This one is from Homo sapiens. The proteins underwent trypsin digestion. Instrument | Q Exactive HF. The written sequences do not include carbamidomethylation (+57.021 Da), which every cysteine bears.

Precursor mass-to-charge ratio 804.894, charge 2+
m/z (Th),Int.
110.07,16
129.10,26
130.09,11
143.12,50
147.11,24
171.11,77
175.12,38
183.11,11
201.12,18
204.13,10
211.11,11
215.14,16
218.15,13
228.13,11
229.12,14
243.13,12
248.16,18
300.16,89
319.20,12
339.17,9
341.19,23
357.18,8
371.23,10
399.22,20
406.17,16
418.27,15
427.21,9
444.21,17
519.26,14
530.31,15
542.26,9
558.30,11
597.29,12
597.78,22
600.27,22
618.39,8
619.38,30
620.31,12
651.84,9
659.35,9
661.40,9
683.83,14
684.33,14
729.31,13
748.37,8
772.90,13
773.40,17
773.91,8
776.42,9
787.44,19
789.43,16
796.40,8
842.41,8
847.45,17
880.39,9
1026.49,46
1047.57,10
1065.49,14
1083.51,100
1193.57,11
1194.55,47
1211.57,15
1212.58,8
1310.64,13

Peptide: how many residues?
The peptide has 15 residues.

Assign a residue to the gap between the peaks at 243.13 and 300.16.
The peaks are 57.03 apart, matching glycine (G) with residue mass 57.02.

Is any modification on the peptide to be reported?
Yes: oxidation on M5.

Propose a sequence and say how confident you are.
LEGDM[Oxidation]SLADKDVTAK - 0.99

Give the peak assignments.
| m/z | ion |
|---|---|
| 147.11 | y(1) |
| 218.15 | y(2) |
| 319.20 | y(3) |
| 418.27 | y(4) |
| 661.40 | y(6) |
| 776.42 | y(7) |
| 847.45 | y(8) |
| 1047.57 | y(10) |
| 683.83 | y(13)++ |
| 243.13 | b(2) |
| 300.16 | b(3) |
| 129.10 | y(1)-H2O |
| 130.09 | y(1)-NH3 |
| 201.12 | y(2)-NH3 |
| 215.14 | a(2) |
| 772.90 | precursor-CH4SO++ |
| 684.33 | y(13)++ M+1 |
| 773.40 | precursor-CH4SO++ M+1 |